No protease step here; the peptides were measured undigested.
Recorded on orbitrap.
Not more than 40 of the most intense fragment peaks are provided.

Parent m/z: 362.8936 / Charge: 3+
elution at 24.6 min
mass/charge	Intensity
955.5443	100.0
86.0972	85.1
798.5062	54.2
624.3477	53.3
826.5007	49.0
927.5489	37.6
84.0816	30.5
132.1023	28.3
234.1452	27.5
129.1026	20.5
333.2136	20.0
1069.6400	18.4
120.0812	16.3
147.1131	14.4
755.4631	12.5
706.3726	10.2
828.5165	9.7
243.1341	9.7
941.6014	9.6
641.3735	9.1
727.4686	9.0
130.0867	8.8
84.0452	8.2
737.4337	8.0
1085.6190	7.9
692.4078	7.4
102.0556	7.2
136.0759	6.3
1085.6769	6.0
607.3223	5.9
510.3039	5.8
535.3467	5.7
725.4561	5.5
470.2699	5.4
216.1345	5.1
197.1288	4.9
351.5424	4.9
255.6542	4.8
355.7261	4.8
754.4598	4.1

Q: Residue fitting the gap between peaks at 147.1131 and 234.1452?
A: The match is serine (S): gap 87.0321, residue mass 87.0320.

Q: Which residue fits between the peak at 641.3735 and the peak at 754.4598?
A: Between the peaks lies a gap of 113.0863, matching leucine or isoleucine (L/I), for which the residue mass is 113.0841.

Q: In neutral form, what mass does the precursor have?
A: Neutral mass = 3 × (m/z − 1.00728) = 1085.659 Da.

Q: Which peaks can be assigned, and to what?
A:
84.0452  imm(E-H2O)
84.0816  imm(K-NH3)
86.0972  imm(L/I)
102.0556  imm(E)
129.1026  y_1-H2O
130.0867  y_1-NH3
147.1131  y_1
216.1345  y_2-H2O
234.1452  y_2
255.6542  b_4-NH3^2+
333.2136  y_3
510.3039  b_4-NH3
624.3477  b_5-NH3
641.3735  b_5
737.4337  b_6-NH3
754.4598  b_6

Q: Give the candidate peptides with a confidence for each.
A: KRLENIVSK
Match probability: 99%

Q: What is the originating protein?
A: Nostrin (NOSTRIN, Q8IVI9), residues 409 to 417.

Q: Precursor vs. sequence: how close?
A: The calculated m/z comes out at 362.8925, for an error of +3.0 ppm.

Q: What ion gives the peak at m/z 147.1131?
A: m/z 147.1131 is y_1: the last residue (K), charge 1+.

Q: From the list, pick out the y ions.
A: y1, y2 and y3.